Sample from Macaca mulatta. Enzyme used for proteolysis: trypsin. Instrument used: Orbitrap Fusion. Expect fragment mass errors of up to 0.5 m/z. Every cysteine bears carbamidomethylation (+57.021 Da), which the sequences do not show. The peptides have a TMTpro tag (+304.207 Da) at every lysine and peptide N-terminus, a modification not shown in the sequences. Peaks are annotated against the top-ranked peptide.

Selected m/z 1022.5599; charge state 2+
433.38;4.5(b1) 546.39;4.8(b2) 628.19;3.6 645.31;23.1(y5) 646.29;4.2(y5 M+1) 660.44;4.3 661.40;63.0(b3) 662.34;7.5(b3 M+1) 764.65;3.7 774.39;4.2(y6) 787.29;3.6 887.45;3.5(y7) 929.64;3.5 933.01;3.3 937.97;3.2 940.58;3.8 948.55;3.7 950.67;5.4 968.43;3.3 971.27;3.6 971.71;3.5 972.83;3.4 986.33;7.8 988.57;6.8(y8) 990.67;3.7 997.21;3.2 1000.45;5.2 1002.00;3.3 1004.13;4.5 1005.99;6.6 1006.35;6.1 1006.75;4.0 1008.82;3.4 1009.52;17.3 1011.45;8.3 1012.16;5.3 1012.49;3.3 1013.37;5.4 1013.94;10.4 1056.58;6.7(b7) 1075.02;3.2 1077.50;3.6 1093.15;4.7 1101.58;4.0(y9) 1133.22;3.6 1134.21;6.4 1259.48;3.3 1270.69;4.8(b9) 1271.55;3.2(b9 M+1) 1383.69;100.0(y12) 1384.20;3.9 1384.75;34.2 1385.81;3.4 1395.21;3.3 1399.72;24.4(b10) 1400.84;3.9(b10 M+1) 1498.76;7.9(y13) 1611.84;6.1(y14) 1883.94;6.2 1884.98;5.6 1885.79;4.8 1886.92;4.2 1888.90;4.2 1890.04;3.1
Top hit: QLDPANITLEPMEIR - 99%
Theoretical neutral mass: 2043.0995 Da
Mass error: +2.8 ppm
Explained intensity: 53%
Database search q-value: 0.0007
Observed mass: 2043.105 Da
Cleavage: one end was not made by the enzyme
Order not fixed by the main ion series: P4-N6, P11-R15